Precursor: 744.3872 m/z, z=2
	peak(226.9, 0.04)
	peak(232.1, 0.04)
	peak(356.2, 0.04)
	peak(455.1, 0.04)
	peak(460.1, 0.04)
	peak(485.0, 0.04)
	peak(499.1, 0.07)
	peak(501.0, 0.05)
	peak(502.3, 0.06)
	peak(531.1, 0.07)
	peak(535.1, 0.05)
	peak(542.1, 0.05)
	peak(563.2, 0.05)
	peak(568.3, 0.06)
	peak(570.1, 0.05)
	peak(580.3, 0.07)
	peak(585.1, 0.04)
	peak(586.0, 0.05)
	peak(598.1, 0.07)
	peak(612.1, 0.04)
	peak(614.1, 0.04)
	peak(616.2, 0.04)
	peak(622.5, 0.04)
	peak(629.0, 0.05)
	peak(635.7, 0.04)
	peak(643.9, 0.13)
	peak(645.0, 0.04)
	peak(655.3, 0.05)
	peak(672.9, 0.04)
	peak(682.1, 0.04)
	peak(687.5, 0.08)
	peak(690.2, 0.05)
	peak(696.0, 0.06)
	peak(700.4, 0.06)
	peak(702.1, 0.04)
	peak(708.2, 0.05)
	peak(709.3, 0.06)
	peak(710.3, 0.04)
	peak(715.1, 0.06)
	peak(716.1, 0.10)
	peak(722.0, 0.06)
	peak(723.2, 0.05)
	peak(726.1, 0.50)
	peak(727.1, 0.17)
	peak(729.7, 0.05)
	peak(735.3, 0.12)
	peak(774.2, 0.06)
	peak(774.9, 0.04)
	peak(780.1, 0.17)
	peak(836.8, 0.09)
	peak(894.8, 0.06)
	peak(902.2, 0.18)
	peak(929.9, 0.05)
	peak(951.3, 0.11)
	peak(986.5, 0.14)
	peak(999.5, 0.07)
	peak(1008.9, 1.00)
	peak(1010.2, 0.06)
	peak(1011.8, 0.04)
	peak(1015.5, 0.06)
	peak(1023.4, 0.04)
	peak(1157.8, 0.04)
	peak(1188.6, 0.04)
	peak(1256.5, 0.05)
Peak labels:
| m/z | ion |
|---|---|
| 232.1 | y2 |
| 460.1 | y4 |
| 774.2 | y7 |
| 902.2 | y9 |
| 1015.5 | y10 |
| 1256.5 | b12 |
| 455.1 | b4-H2O |
| 568.3 | b5-H2O |
| 735.3 | p-H2O(2+) |
Ranked matches:
#1 ELTELGASNIEVGR (90%)
Matched intensity: 12%
Cleavages seen: 5 of 13
Precursor neutral mass: 1486.760 Da
Order taken from the database: E1-E4, G6-A7, S8-I10, E11-V12, G13-R14

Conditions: Digestion enzyme: trypsin. Fragment spectra were generated by CID and measured on Orbitrap Fusion Lumos. Fragment masses are of low resolution, good to about 0.5 m/z.